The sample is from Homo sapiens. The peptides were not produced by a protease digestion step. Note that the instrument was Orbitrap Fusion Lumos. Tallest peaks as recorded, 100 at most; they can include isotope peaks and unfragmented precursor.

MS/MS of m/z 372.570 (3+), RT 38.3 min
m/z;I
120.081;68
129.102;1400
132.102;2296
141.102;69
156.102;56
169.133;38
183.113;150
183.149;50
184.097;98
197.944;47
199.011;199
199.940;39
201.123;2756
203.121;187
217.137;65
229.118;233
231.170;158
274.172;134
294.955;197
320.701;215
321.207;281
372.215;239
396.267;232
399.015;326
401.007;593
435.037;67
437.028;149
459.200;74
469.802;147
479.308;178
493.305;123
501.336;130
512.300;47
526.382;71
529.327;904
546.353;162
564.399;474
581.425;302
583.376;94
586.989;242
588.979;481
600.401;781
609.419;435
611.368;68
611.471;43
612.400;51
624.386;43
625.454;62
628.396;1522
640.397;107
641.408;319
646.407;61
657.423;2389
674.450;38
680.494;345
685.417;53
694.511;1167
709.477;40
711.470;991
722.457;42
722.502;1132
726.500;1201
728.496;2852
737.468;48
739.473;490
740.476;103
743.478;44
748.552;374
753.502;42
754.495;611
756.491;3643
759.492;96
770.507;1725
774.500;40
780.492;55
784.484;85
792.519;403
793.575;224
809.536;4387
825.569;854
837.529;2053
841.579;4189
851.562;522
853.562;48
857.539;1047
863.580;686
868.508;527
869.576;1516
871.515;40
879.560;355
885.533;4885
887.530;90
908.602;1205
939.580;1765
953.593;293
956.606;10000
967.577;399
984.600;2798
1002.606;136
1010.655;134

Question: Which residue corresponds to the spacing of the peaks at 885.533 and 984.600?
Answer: Taking the difference yields 99.067, in agreement with valine (V), residue mass 99.068.

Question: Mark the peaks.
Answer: 132.102: y1 +L, 231.170: y2 +V, 759.492: y6, 229.118: b2 +DL, 641.408: b5 +KKR, 321.207: b5++, 754.495: b6 +I, 885.533: b7 +M, 984.600: b8 +V, 624.386: b5-NH3, 737.468: b6-NH3, 868.508: b7-NH3, 967.577: b8-NH3, 201.123: a2, 726.500: a6, 857.539: a7, 956.606: a8, 526.382: internal LKKR, 529.327: internal KRIM

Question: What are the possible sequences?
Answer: DLKKRIMVL
Assignment confidence: secure
Other contenders: none

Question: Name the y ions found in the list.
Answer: y1, y2 and y6.

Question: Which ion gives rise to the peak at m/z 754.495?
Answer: At m/z 754.495 the ion is b6, which denotes the first 6 residues (DLKKRI), charge 1+.

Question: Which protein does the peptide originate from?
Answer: Syntaxin-binding protein 4 (STXBP4, Q6ZWJ1), residues 401 to 409.

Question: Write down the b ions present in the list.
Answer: b2, b5, b6, b7 and b8.